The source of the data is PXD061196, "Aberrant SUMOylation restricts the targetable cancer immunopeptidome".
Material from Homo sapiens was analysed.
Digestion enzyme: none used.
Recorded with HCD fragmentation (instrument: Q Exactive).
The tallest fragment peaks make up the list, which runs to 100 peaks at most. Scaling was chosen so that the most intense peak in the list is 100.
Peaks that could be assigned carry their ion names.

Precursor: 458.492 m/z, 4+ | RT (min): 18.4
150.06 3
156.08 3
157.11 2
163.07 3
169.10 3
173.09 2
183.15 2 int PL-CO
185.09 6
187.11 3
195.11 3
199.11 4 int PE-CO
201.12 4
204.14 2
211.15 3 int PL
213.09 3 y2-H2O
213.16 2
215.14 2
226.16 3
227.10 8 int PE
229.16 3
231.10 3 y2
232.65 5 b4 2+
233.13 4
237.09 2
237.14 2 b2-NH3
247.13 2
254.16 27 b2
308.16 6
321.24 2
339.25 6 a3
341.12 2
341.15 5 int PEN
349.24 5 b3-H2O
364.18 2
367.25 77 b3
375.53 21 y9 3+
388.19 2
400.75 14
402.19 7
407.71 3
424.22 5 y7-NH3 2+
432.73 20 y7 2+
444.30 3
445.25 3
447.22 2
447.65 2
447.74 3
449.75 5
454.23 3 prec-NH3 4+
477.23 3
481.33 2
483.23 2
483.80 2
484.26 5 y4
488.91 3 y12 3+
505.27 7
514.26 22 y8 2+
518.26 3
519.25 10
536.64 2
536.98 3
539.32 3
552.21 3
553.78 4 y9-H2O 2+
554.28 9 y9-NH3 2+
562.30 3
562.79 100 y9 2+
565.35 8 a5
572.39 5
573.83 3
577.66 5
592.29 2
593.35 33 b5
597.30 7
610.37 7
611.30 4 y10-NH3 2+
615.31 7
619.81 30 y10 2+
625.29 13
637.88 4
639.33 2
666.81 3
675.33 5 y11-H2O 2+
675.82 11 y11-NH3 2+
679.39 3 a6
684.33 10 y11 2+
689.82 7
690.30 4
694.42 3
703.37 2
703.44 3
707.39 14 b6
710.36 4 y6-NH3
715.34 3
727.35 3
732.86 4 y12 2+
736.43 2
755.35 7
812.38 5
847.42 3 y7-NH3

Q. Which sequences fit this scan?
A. RPLPENPYHSRPRPD
Confidence in the match: confident